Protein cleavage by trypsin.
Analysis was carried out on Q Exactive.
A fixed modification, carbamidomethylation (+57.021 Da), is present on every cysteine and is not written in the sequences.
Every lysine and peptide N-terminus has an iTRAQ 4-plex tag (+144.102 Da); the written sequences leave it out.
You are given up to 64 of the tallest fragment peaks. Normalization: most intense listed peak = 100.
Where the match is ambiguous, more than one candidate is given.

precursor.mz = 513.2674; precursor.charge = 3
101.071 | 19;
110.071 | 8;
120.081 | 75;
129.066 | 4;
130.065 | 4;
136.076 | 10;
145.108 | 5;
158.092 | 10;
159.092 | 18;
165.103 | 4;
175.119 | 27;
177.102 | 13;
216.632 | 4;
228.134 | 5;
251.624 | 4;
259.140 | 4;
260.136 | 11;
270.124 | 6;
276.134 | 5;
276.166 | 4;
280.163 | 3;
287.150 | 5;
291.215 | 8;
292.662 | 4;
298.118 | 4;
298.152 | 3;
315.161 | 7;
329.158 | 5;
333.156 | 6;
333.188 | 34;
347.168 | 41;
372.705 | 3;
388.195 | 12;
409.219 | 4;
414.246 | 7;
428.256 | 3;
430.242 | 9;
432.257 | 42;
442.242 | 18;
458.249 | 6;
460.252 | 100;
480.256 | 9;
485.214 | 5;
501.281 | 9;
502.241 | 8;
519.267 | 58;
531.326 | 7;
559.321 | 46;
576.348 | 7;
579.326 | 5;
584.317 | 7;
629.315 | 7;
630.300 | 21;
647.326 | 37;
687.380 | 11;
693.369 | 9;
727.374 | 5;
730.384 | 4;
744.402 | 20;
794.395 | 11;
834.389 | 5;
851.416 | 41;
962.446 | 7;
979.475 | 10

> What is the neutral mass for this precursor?
1536.780 Da [(m/z − 1.00728) × 3].

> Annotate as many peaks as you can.
175.12  y1 +R
276.17  y2 +T
333.19  y3 +G
519.27  y4 +W
647.33  y5 +Q
794.40  y6 +F
851.42  y7 +G
979.48  y8 +Q
260.14  b1 +D
347.17  b2 +S
460.25  b3 +I
559.32  b4 +V
687.38  b5 +Q
744.40  b6 +G
158.09  y1-NH3
259.14  y2-NH3
502.24  y4-NH3
251.62  y4-NH3(2+)
629.32  y5-H2O
630.30  y5-NH3
315.16  y5-H2O(2+)
834.39  y7-NH3
962.45  y8-NH3
329.16  b2-H2O
442.24  b3-H2O
727.37  b6-NH3
432.26  a3
531.33  a4
228.13  int VQ
276.13  int FQ
333.16  int QGF
101.07  Q immonium
120.08  F immonium
159.09  W immonium
145.11  intact tag

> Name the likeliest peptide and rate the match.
{"DSIVQGFQWGTR": "99%"}

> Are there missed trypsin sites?
No, none.

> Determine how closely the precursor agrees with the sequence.
Theory gives m/z 513.2675; the error is then -0.2 ppm.